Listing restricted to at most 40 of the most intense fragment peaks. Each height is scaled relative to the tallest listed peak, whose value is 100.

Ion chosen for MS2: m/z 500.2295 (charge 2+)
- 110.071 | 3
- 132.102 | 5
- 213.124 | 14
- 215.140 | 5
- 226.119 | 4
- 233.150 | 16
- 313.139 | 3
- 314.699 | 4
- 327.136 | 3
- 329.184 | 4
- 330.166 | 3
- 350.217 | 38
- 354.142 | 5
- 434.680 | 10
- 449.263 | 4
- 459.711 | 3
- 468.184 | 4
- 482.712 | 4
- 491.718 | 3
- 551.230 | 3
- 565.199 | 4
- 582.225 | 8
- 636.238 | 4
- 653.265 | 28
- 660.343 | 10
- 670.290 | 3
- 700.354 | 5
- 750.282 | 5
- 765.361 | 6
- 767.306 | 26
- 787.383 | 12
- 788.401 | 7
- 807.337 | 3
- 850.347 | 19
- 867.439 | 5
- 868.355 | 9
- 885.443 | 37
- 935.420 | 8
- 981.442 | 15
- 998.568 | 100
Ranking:
1) SEHNNANTI [secure, 99%]
Mods: none; Elemental formula: C39H62N14O17; Error: +2.7 ppm; Bonds covered: 6 of 8; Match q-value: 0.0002; Source protein: Probable E3 ubiquitin-protein ligase HERC3 (HERC3, Q15034); Location: 415-423; Species: Homo sapiens; Neutral mass: 998.444 Da
Peak assignments:
132.102	y1
233.150	y2
354.142	b3
468.184	b4
582.225	b5
653.265	b6
327.136	b6^2
767.306	b7
868.355	b8
434.680	b8^2
215.140	y2-H2O
329.184	y3-H2O
330.166	y3-NH3
765.361	y7-H2O
565.199	b5-NH3
636.238	b6-NH3
750.282	b7-NH3
850.347	b8-H2O
491.718	precursor-NH3^2
110.071	H immonium

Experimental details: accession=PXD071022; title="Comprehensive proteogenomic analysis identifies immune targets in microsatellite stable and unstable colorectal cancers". Species sampled: Homo sapiens. HLA class I immunopeptidomics of primary colorectal tumours was combined with matched RNA-seq. The aim was to find tumour-associated and aberrantly expressed tumour-specific antigens, and to test whether microsatellite-stable tumours are antigen poor compared with microsatellite-unstable ones. Each tumour gave one immunoprecipitation, injected twice. Sample details: material: primary tumor tissue (large intestine); clinical group: mucinous adenocarcinoma; extract: HLA class I peptides (W6/32 immunoprecipitation). The peptides went into the measurement without being digested by a protease. The instrument was Orbitrap Ascend.